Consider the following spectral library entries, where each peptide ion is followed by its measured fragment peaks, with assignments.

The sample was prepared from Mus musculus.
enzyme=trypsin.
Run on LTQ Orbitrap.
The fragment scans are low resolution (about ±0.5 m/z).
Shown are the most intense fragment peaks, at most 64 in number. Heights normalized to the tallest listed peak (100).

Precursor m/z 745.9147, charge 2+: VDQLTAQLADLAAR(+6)
    252.30=16 y2
    323.18=17 y3
    436.48=19 y4
    456.25=10 b4
    472.38=16
    496.20=18
    539.29=11 b5-H2O
    551.43=49 y5
    556.27=13
    557.36=16 b5
    599.28=14
    610.43=12 b6-H2O
    622.47=49 y6
    626.33=25
    627.32=15
    628.33=21 b6
    629.77=14
    638.93=22 y12++
    643.46=25
    677.46=19
    686.94=12
    701.47=18
    702.53=14
    703.28=12
    710.81=10
    723.86=35
    724.62=25
    727.73=22
    728.44=24
    730.42=18
    735.60=35 y7
    736.82=100 p-H2O++
    737.68=21
    790.47=16
    797.44=10
    830.85=11
    846.53=12 y8-NH3
    847.41=13
    848.66=11
    862.60=37
    863.47=87 y8
    864.50=87
    865.46=24
    869.49=40 b8
    889.51=10
    917.08=11
    922.73=10
    929.57=13
    933.36=11
    934.57=50 y9
    935.51=11 y9 isotope
    940.54=34 b9
    977.54=15
    1035.50=90 y10
    1055.38=20 b10
    1116.62=16
    1148.66=13 y11
    1168.37=28
    1228.65=12
    1239.14=11
    1239.78=35 b12
    1243.32=11
    1245.87=15
    1310.73=21 b13
How sure: high, 99%

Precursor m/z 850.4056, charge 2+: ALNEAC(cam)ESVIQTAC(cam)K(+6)
    313.24=17 y2
    384.37=17 y3
    485.25=52 y4
    595.45=11
    596.48=22
    597.47=9
    612.69=10
    613.45=65 y5
    614.48=11 y5 isotope
    642.22=13 b6-NH3
    645.28=11
    659.38=13 b6
    708.47=9 y6-H2O
    725.77=9
    726.50=100 y6
    727.41=22 y6 isotope
    743.28=18
    744.04=19
    750.11=11
    758.61=25 y13++
    767.50=11
    771.26=17 b7-NH3
    788.49=12 b7
    798.04=10
    807.44=18 y7-H2O
    808.47=25 y7-NH3
    821.37=11
    825.59=21 y7
    832.46=21
    833.37=36
    834.49=17
    841.40=29 p-H2O++
    842.05=13
    912.42=55 y8
    913.45=27 y8 isotope
    920.43=10
    939.65=14
    956.32=23 b9-H2O
    957.45=28 b9-NH3
    974.48=32 b9
    975.45=16 b9 isotope
    1041.49=28 y9
    1042.65=11 y9 isotope
    1052.40=8
    1067.43=12
    1069.56=9 b10-H2O
    1070.61=27 b10-NH3
    1087.35=24 b10
    1088.39=43
    1138.58=35
    1183.68=8
    1184.55=9 y10-NH3
    1198.58=11 b11-NH3
    1201.06=9
    1201.67=33 y10
    1202.61=24 y10 isotope
    1215.41=28 b11
    1216.49=32
    1272.43=32 y11
    1289.65=9
    1316.50=11 b12
    1317.57=18
    1370.37=8
    1548.16=8
How sure: high, 99%